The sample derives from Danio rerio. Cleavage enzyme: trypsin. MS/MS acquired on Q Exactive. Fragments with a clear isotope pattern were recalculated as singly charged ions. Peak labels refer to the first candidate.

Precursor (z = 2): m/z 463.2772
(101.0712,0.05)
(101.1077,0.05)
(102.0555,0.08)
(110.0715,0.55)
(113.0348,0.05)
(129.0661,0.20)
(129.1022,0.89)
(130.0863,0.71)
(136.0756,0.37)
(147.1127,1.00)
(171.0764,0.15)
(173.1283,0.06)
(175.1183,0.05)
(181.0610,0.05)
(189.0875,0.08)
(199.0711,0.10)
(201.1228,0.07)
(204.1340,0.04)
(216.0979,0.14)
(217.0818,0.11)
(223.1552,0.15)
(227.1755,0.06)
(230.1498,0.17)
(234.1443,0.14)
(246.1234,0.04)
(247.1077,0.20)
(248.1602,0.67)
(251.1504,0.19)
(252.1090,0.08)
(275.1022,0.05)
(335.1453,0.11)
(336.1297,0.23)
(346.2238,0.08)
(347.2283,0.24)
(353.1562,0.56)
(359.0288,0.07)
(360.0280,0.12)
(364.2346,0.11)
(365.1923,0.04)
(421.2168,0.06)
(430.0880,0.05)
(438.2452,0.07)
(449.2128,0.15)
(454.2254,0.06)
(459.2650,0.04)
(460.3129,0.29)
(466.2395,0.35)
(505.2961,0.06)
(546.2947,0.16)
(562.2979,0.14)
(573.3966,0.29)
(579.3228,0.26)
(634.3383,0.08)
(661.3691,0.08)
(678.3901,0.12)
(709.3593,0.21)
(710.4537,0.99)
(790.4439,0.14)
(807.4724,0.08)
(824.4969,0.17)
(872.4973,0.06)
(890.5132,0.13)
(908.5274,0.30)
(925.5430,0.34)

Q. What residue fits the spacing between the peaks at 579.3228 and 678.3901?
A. The step is 99.0673; valine (V) has residue mass 99.0684 and matches it.

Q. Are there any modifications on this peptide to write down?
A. Nope.

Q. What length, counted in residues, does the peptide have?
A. It contains 8 residues.

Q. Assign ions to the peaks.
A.
ion	m/z
K immonium	101.1077
H immonium	110.0715
y1-H2O	129.1022
y1-NH3	130.0863
y1	147.1127
internal-VT-CO	173.1283
b2-NH3	199.0711
internal-VT	201.1228
b2	216.0979
internal-HI-CO	223.1552
internal-II	227.1755
y2-H2O	230.1498
y2	248.1602
internal-HI	251.1504
internal-NH	252.1090
b3-H2O	335.1453
b3-NH3	336.1297
y3	347.2283
b3	353.1562
internal-HII	364.2346
internal-NHI	365.1923
a4	438.2452
b4-NH3	449.2128
y4	460.3129
b4	466.2395
b5-NH3	562.2979
y5	573.3966
b5	579.3228
b6-NH3	661.3691
b6	678.3901
y6	710.4537
y7-NH3	807.4724
y7	824.4969
prec	925.5430

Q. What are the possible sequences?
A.
1) TNHIIVTK, probability 0.99

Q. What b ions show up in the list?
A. b2, b3, b4, b5 and b6.

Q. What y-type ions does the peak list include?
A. y1, y2, y3, y4, y5, y6 and y7.

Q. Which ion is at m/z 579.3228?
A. The peak at m/z 579.3228 comes from b5, that is, the first 5 residues (TNHII), charge 1+.

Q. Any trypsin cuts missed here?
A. The peptide contains none.